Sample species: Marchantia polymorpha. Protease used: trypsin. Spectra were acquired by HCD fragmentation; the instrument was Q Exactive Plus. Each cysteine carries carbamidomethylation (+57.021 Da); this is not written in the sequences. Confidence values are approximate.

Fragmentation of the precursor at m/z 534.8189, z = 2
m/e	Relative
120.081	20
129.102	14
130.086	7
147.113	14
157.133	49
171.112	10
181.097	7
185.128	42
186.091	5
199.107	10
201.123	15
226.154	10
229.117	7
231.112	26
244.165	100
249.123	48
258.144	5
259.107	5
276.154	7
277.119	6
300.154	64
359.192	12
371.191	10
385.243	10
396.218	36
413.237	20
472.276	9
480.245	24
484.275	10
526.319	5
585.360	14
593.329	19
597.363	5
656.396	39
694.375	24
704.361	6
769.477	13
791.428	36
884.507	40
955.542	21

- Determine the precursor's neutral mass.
  1067.623 Da [(m/z − 1.00728) × 2].

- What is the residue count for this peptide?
  It contains 10 residues.

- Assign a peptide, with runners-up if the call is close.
  LADIALIDPK (confident)

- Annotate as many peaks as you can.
  y2 = 244.165; b3 = 300.154; a2 = 157.133; b2 = 185.128; y8 = 884.507; y6 = 656.396; y9 = 955.542; b4 = 413.237; internal DI-CO = 201.123; y5 = 585.360; y1 = 147.113; y1-H2O = 129.102; y7 = 769.477; y3 = 359.192; y2-H2O = 226.154; internal ADIA = 371.191; b5 = 484.275; y7 2+ = 385.243; y4 = 472.276; internal DI = 229.117; y1-NH3 = 130.086; b6 = 597.363
Probably mixed in: EFPTIGFEK [z=2] - y2 = 276.154; b2 = 277.119; y4 = 480.245; y5 = 593.329; y6 = 694.375; y7 = 791.428